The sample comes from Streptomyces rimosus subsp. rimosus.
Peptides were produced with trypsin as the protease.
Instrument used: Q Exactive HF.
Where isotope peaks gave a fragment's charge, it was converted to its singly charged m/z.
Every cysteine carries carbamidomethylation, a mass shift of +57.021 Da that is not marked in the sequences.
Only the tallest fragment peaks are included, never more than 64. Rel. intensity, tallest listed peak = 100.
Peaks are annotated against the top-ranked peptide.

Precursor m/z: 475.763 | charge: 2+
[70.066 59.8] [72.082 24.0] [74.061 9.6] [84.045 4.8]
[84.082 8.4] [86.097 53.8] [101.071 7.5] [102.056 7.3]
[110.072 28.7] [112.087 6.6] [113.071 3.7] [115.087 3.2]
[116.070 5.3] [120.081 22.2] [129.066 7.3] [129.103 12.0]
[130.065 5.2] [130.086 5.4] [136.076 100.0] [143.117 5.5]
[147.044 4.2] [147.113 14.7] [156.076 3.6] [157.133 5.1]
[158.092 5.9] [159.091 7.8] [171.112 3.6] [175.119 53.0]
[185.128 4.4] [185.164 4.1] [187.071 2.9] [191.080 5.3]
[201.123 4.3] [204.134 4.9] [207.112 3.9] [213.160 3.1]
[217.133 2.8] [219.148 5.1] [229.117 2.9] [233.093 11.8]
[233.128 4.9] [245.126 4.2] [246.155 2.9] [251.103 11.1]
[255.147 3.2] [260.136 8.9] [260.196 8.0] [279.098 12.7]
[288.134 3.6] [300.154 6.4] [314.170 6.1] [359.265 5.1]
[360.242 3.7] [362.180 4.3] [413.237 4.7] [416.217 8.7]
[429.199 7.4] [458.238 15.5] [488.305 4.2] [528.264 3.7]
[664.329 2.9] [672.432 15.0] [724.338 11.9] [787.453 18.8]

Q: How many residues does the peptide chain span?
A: 8 residues in total.

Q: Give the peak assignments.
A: y1 = 147.113; y2 = 260.196; y3 = 359.265; y4 = 488.305; y6 = 672.432; y7 = 787.453; b2 = 279.098; y1-H2O = 129.103; y1-NH3 = 130.086; a2 = 251.103; int DAI = 300.154; int AIE = 314.170; int AIEV = 413.237; int DAIE = 429.199; imm V = 72.082; imm E-H2O = 84.045; imm K-NH3 = 84.082; imm L/I = 86.097; imm E = 102.056; imm Y = 136.076

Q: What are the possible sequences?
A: YDAIEVLK
P(correct): 99%

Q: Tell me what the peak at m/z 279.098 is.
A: Identity of m/z 279.098: b2 - the first 2 residues (YD), charge 1+.